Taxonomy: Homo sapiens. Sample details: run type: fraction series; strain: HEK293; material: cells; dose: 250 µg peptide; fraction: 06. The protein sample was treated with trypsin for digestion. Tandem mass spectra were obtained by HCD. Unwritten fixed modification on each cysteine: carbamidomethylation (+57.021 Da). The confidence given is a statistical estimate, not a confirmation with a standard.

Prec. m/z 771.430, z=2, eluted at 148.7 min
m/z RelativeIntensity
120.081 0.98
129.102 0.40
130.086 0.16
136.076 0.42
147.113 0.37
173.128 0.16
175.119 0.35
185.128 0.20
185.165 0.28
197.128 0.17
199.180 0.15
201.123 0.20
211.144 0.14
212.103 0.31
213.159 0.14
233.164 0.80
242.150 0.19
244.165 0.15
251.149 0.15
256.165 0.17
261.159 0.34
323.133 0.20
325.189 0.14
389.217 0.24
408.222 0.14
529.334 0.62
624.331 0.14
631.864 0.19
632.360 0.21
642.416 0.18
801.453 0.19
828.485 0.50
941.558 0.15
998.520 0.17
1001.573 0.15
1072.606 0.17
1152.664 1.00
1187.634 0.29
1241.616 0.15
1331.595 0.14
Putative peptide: FIQPNIGELPTALK via the M+1 peak
Certainty: 50%
Close rivals: FIQ[Deamidated]PNIGELPTALK, probability 35%; FIQPN[Deamidated]IGELPTALK, probability 5%
Taxon: Homo sapiens
What each peak is under the best match:
Imm-F	120.081
y1-H2O+	129.102
y1-NH3+	130.086
y1+	147.113
AL internal	185.128
LP internal	211.144
PN internal	212.103
a2+	233.164
IQ internal	242.150
b2+	261.159
PNI internal	325.189
b3+	389.217
y5+	529.334
PNIGEL internal	624.331
y12-H2O++	631.864
y12-H2O++ isotope	632.360
y6+	642.416
y8+	828.485
y9+	941.558
y11+	1152.664